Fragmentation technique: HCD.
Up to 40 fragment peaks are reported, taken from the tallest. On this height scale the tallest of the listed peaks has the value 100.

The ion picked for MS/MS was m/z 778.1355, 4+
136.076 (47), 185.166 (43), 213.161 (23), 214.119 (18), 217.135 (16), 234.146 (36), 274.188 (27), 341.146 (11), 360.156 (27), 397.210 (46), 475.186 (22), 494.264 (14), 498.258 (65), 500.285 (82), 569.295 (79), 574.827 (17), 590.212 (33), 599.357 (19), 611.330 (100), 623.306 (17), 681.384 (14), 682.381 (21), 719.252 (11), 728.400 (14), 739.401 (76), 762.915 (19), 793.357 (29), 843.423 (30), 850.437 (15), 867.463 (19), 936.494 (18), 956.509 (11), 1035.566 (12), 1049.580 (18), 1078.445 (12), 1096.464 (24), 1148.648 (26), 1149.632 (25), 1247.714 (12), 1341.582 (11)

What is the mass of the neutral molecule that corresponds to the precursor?
Take the m/z, subtract 1.00728, multiply what remains by 4, and you get 3108.513 Da.

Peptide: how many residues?
Length: 29 residues.

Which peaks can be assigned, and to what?
136.08 is immonium Y | 185.17 is a2 | 213.16 is b2 | 214.12 is internal VN | 234.15 is y2 | 360.16 is internal PFD | 397.21 is y3 | 475.19 is internal PFDD | 498.26 is y4 | 569.30 is y5 | 574.83 is b12(2+) | 590.21 is internal PFDDD | 681.38 is b14(2+) | 682.38 is y6 | 719.25 is internal PFDDDE | 739.40 is y7 | 762.92 is b15(2+) | 793.36 is y14(2+) | 850.44 is y8-NH3 | 867.46 is y8 | 936.49 is b10 | 1049.58 is b11 | 1148.65 is b12 | 1247.71 is b13 | 1341.58 is y12

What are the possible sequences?
VLSANLHGGSLVVNYPFDDDEQGLATYSK
Confidence: firm
Also possible: none

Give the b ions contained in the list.
b2, b10, b11, b12, b13, b14 and b15.

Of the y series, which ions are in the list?
y2, y3, y4, y5, y6, y7, y8, y12 and y14.

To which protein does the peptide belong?
Carboxypeptidase D (CPD, O75976), residues 665 to 693.